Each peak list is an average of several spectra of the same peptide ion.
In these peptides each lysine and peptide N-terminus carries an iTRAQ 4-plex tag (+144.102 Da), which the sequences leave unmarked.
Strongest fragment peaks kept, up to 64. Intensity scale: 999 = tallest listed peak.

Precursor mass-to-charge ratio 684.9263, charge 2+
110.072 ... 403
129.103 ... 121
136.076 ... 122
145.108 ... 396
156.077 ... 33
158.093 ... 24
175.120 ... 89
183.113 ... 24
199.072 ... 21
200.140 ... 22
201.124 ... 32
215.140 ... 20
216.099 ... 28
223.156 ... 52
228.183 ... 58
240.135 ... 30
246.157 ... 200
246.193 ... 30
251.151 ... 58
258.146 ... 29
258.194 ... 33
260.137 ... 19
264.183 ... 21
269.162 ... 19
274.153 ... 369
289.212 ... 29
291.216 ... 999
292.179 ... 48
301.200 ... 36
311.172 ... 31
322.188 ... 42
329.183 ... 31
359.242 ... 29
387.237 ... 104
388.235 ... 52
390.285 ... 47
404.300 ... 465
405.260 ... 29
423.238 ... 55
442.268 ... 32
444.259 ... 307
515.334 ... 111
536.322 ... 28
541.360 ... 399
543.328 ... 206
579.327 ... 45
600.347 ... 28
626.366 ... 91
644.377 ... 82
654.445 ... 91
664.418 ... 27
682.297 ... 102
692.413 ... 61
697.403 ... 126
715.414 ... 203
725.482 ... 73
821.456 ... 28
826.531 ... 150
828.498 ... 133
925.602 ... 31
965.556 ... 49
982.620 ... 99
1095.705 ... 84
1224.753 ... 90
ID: ELGVTAIHIK
Posterior probability: 0.99
Could also be: n/a
Modified residues: only the fixed ones
Bond coverage: 9 of 9
Fragment matches: [(291.216, "y1"), (404.300, "y2"), (541.360, "y3"), (654.445, "y4"), (725.482, "y5"), (826.531, "y6"), (925.602, "y7"), (982.620, "y8"), (1095.705, "y9"), (274.153, "b1"), (387.237, "b2"), (444.259, "b3"), (543.328, "b4"), (644.377, "b5"), (715.414, "b6"), (828.498, "b7"), (965.556, "b8"), (405.260, "y6-NH3(2+)"), (626.366, "b5-H2O"), (697.403, "b6-H2O"), (246.157, "a1"), (359.242, "a2"), (515.334, "a4"), (183.113, "int. VT-H2O"), (201.124, "int. VT"), (223.156, "int. IH-CO"), (240.135, "int. GVT-H2O"), (251.151, "int. IH"), (258.146, "int. GVT"), (322.188, "int. AIH"), (329.183, "int. GVTA"), (423.238, "int. TAIH"), (110.072, "imm. H"), (145.108, "cleaved tag"), (388.235, "b2 M+1")]

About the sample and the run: Species: Plasmodium falciparum. Note that fragmentation was by HCD.